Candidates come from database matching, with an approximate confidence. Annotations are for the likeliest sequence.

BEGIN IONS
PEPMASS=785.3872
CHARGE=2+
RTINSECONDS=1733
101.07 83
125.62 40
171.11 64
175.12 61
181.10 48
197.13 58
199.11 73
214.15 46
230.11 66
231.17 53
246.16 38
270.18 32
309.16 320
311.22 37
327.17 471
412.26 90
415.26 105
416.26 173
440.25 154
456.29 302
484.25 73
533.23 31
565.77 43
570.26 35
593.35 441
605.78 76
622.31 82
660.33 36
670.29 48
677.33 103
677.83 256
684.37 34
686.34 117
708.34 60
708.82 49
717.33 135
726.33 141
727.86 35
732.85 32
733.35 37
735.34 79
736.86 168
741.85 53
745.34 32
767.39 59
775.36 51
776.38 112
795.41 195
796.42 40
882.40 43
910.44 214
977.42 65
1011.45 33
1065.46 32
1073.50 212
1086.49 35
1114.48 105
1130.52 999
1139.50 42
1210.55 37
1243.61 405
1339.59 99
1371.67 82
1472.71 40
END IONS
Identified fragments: imm Q = 101.07; a2 = 171.11; y1 = 175.12; b2-H2O = 181.10; b2 = 199.11; int(TQ) = 230.11; y2 = 246.16; b3-H2O = 309.16; b3 = 327.17; a4 = 412.26; b4 = 440.25; y4 = 456.29; y10^2 = 565.77; y5 = 593.35; y11^2 = 622.31; b6 = 660.33; y12-H2O^2 = 677.33; y12-NH3^2 = 677.83; y12^2 = 686.34; y13-H2O^2 = 727.86; y13^2 = 736.86; b7 = 775.36; p-H2O^2 = 776.38; y7 = 795.41; y8 = 910.44; b9 = 977.42; y9 = 1073.50; a10 = 1086.49; b10 = 1114.48; y10 = 1130.52; y11 = 1243.61; y12 = 1371.67; y13 = 1472.71
Peptide matches:
  PTQIGYDSDHPLAR, probability 99%
Mods: none
Elemental formula: C68H104N20O23
Monoisotopic mass: 1568.7583 Da
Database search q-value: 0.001
Neutral mass: 1568.760 Da
Peptide ends: one end was not made by the enzyme

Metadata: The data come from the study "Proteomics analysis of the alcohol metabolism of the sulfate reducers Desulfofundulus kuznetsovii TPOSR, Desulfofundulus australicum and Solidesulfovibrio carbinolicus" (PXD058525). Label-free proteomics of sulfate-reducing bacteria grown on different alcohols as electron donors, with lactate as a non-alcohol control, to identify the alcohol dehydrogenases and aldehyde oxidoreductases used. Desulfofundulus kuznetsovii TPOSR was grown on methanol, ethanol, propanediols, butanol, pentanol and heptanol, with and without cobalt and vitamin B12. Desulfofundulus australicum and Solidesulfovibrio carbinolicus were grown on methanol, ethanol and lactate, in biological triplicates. Sample details: organism: Desulfofundulus kuznetsovii; strain: TPOSR; material: cells; genotype: wild type; treatment: electron donor: lactate (control); dose: 20 mM; time: mid-exponential phase; setting: 55 °C. Protein cleavage by trypsin. MS instrument: Orbitrap Exploris 480 | fragmentation: HCD.